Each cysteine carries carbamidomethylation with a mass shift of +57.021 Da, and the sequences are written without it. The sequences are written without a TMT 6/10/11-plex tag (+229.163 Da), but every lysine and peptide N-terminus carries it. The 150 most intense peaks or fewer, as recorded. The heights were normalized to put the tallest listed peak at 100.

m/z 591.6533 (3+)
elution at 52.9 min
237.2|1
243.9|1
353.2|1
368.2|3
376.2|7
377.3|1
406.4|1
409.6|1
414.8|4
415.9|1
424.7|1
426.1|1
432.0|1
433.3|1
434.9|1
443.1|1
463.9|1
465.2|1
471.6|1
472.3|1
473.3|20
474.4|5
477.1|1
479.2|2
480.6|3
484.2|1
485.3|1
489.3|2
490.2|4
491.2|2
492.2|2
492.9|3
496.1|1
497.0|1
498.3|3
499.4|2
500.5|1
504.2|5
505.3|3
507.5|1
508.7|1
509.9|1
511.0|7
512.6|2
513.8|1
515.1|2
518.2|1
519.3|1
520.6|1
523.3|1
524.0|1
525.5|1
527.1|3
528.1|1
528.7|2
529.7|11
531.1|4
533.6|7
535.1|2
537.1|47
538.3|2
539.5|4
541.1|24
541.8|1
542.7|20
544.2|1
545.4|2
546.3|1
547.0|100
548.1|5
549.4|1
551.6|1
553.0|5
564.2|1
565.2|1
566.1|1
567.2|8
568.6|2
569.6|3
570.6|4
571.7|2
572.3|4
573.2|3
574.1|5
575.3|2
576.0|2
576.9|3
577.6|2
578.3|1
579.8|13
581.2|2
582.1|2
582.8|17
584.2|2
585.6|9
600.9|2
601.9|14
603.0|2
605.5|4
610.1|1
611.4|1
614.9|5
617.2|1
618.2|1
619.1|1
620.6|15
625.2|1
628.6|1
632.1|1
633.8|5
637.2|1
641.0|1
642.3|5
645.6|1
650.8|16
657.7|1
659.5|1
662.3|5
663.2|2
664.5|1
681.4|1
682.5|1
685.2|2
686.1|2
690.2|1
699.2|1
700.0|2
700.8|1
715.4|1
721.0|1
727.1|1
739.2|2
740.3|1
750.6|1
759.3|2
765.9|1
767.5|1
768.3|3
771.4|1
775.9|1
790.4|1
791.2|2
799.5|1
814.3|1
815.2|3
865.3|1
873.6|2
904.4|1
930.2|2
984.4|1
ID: YQS(+79.97)AWIIEPK
ID confidence: likely
Observed mass: 1771.938 Da
Fragment ions: 376.2 y1; 377.3 y1 M+1; 414.8 y5++; 473.3 y2 or b5++; 504.2 b2-NH3; 529.7 b6++; 537.1 b7-H3PO4++; 601.9 b8-H3PO4++; 650.8 b8++ or b9-H3PO4++

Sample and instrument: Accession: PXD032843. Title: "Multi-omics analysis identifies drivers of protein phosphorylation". Sampled organism(s): Mus musculus. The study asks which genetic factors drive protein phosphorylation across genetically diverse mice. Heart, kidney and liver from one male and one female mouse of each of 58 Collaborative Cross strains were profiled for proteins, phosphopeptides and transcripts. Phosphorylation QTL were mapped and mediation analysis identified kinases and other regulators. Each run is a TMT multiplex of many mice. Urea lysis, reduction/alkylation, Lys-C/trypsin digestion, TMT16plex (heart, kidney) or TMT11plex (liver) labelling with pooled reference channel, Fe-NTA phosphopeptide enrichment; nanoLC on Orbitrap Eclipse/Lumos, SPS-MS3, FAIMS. Sample details: strain: Collaborative Cross strains (mixed in multiplex); material: liver; treatment: fasted 6 hours; extract: Fe-NTA phosphopeptide enrichment; multiplexed samples: male and female mice of 58 Collaborative Cross strains plus pooled reference. The proteins were cleaved with trypsin. The spectra were recorded with CID fragmentation. MS2 resolution: low (0.5 m/z tolerance).